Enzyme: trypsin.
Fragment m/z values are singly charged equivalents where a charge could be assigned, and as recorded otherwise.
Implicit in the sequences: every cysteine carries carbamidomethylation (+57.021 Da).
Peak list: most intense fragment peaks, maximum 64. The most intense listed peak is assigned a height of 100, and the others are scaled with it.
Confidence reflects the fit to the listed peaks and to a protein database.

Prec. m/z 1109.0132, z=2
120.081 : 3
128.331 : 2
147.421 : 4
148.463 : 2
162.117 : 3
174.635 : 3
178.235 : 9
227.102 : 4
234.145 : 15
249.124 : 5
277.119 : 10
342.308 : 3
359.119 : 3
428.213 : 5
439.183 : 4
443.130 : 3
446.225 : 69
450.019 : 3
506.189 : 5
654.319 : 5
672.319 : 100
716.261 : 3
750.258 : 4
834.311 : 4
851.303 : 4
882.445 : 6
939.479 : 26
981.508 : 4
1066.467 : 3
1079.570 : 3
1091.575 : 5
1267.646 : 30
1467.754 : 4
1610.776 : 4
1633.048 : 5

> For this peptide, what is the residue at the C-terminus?
K = lysine.

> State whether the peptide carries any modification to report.
None to report.

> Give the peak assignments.
234.145	y2
446.225	y4
672.319	y6
882.445	y8
939.479	y9
1267.646	y12
1467.754	y14
277.119	b2
506.189	b4
750.258	b6
851.303	b7
428.213	y4-18
654.319	y6-18
249.124	a2
227.102	internal PE
359.119	internal END
439.183	internal PEPD
120.081	imm F

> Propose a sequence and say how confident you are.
{"FENDEDTVSQLGPIPEPDSK": "almost certain, 99%"}

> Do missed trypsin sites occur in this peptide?
No site was missed.

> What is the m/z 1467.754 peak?
What appears at m/z 1467.754 is y14, namely the last 14 residues (TVSQLGPIPEPDSK), charge 1+.